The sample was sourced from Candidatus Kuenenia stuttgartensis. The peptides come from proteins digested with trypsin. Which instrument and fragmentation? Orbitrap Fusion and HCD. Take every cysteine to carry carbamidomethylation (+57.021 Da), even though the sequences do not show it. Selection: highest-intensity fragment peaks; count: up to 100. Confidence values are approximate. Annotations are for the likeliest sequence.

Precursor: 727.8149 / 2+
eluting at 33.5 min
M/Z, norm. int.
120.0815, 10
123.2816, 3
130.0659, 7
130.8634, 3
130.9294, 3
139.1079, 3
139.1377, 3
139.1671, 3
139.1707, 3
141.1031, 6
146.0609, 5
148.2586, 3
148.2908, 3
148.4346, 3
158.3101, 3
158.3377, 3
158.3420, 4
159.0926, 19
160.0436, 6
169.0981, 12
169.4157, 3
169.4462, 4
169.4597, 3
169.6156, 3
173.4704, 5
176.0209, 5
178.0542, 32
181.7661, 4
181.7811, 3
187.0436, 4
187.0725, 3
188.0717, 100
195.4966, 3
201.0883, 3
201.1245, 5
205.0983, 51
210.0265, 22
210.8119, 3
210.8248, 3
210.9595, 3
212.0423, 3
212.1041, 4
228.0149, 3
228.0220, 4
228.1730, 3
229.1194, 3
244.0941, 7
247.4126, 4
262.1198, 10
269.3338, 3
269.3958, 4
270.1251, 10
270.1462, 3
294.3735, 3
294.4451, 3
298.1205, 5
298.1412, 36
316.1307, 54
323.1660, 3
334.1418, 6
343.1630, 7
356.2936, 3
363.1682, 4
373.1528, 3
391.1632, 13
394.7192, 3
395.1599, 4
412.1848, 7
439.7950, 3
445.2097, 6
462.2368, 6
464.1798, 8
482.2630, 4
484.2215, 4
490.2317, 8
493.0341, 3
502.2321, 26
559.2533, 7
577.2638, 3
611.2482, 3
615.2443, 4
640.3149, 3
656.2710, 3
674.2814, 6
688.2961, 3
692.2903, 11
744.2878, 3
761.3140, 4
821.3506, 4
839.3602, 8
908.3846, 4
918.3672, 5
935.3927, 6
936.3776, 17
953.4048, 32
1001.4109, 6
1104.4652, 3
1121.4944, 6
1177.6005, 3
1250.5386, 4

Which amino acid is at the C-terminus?
That is tryptophan (W).

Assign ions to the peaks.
[(334.14, "y2"), (502.23, "y4"), (205.10, "b2"), (262.12, "b3"), (391.16, "b4"), (490.23, "b5"), (577.26, "b6"), (692.29, "b7"), (839.36, "b8"), (953.40, "b9"), (1121.49, "b11"), (1250.54, "b12"), (316.13, "y2-H2O"), (484.22, "y4-H2O"), (373.15, "b4-H2O"), (559.25, "b6-H2O"), (674.28, "b7-H2O"), (821.35, "b8-H2O"), (935.39, "b9-H2O"), (936.38, "b9-NH3"), (1104.47, "b11-NH3"), (363.17, "a4"), (462.24, "a5"), (244.09, "internal GGE"), (298.14, "internal PAE"), (343.16, "internal GGEV"), (412.18, "internal NPAE"), (464.18, "internal SDFN"), (120.08, "imm F"), (159.09, "imm W")]

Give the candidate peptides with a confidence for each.
FGGEVSDFNPAEW
Certainty: firm, 99%

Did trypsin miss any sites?
None were missed.

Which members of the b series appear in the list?
b2, b3, b4, b5, b6, b7, b8, b9, b11 and b12.